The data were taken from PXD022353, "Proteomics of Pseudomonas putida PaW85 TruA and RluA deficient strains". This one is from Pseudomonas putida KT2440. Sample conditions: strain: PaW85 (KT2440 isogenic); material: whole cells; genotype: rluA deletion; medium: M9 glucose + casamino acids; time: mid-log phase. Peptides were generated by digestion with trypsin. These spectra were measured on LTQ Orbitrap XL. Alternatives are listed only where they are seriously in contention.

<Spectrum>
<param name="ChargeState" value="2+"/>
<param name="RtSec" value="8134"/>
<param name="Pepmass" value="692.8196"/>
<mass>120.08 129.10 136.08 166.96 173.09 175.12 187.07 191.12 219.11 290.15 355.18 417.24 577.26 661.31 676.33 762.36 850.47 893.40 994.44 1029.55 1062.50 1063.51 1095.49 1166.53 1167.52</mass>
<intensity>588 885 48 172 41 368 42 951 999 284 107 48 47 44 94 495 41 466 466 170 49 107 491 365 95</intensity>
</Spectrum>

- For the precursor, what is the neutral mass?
  Result 1383.625 Da; calc: (m/z − 1.00728) × 2.

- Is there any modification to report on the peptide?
  Yes. Modification list: deamidation on Q11.

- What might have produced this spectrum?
  1. AFATTMTEDLQ(+0.98)R, probability 98%

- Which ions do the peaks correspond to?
  m/z 175.12: y1
m/z 417.24: y3
m/z 661.31: y5
m/z 762.36: y6
m/z 893.40: y7
m/z 994.44: y8
m/z 1095.49: y9
m/z 1166.53: y10
m/z 219.11: b2
m/z 290.15: b3
m/z 191.12: a2
m/z 173.09: int AT
m/z 120.08: imm. F

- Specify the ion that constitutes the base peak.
  The peak at m/z 219.11 belongs to b2, i.e. the first 2 residues (AF), charge 1+.

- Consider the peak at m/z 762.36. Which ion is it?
  Assignment for m/z 762.36: y6, i.e. the last 6 residues (TEDLQR), charge 1+.

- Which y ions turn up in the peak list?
  y1, y3, y5, y6, y7, y8, y9 and y10.